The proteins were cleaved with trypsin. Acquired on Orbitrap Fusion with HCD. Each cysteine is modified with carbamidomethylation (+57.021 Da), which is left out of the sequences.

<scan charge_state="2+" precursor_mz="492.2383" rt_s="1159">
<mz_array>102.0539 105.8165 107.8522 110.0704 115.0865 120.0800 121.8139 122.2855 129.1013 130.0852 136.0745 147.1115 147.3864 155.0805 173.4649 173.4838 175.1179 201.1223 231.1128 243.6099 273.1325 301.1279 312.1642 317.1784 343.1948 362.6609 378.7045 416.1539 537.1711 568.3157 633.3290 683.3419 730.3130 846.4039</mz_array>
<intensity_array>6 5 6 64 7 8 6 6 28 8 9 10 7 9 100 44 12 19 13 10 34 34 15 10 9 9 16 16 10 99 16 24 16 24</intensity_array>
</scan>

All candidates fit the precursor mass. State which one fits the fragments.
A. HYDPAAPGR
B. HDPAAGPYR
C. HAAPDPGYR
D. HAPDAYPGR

Best fit: A
Matched b and y ions per candidate: 6 for A, 2 for B, 2 for C and 2 for D.

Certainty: 99%
Identified fragments:
ion	m/z
y6	568.3157
imm. H	110.0704
b2	301.1279
a2	273.1325
y7	683.3419
y8	846.4039
b3	416.1539
y3-NH3	312.1642
y1	175.1179
int(PG)	155.0805
imm. Y	136.0745